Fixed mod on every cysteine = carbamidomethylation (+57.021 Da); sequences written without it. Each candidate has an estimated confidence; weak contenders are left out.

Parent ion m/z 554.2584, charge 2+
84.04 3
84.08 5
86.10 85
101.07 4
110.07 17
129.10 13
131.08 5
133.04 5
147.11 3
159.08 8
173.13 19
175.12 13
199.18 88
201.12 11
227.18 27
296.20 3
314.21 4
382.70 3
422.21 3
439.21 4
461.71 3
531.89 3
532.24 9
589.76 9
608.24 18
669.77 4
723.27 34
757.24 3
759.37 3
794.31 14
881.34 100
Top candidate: LISAN(+0.98)GCSER 0.99
Precursor mass error: -0.3 ppm; Intensity explained: 84%; Bonds covered: 5 of 9; Neutral mass: 1106.502 Da; Order not shown by the fragments: G6-E9
Assignments: y1 = 175.12 | y5 = 608.24 | y6 = 723.27 | y7 = 794.31 | y8 = 881.34 | b2 = 227.18 | b3 = 314.21 | b3-H2O = 296.20 | a2 = 199.18 | int SA-CO = 131.08 | int SA = 159.08 | int IS-CO = 173.13 | int IS = 201.12 | immonium E-H2O = 84.04 | immonium L/I = 86.10 | immonium C(cam) = 133.04

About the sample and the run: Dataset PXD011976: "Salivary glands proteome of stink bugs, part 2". This one is from Nezara viridula. The sample: material: salivary glands; sex and stage: mature female; extract: soluble protein extract, trypsin digest. The proteins underwent trypsin digestion. Recorded on Q Exactive Plus.